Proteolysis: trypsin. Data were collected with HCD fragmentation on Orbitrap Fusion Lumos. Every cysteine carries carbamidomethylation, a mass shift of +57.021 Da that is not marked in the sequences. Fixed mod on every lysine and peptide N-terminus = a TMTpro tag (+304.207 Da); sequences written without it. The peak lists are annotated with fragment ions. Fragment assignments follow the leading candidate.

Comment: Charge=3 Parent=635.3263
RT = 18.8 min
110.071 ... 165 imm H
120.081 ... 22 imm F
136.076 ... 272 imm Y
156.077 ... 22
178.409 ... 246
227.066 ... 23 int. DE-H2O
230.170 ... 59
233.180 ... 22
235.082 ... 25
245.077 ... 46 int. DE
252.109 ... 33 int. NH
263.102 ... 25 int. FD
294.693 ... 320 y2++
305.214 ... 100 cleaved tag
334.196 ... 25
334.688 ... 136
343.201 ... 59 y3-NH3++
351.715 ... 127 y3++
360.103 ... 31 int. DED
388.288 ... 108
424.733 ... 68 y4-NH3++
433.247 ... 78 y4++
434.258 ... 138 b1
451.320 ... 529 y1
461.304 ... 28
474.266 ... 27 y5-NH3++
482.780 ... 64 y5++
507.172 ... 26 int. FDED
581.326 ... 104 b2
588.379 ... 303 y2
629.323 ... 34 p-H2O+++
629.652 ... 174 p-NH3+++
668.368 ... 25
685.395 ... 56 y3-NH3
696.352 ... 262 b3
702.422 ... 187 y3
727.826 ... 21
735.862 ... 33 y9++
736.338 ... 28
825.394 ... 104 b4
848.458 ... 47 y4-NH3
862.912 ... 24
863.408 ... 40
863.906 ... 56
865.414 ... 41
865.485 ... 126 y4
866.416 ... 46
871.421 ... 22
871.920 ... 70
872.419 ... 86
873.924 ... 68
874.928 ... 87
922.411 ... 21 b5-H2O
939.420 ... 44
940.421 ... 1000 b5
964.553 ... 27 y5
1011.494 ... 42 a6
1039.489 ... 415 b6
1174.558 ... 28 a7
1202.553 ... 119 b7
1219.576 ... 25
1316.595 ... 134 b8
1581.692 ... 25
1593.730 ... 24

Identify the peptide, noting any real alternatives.
EFDEDVYNHK, high

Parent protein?
Elongator complex protein 4 (ELP4, Q96EB1), residues 141 to 150.

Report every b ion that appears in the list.
b1, b2, b3, b4, b5, b6, b7 and b8.